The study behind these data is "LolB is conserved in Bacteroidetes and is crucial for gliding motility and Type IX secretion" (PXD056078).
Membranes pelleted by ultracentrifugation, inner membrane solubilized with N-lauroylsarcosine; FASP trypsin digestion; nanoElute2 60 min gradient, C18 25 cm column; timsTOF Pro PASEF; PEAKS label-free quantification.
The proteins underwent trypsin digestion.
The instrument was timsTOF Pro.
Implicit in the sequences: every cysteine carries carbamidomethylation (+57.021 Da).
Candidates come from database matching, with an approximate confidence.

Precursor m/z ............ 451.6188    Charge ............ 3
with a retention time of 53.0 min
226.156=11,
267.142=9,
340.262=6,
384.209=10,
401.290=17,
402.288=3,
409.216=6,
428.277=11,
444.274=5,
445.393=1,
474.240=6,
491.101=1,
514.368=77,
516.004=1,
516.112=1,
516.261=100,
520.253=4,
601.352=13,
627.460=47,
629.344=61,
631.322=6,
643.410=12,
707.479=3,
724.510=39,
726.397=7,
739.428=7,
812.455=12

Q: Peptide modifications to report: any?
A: Negative.

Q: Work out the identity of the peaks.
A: {"401.290": "y(3)", "514.368": "y(4)", "627.460": "y(5)", "724.510": "y(6)", "516.261": "b(4)", "629.344": "b(5)", "726.397": "b(6)", "707.479": "y(6)-17", "384.209": "b(3)-17", "601.352": "a(5)", "340.262": "ILI internal"}

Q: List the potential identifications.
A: {"RMLDLPILILR": "firm, 99%"}

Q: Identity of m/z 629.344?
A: m/z 629.344 = b(5); the first 5 residues (RMLDL), charge 1+.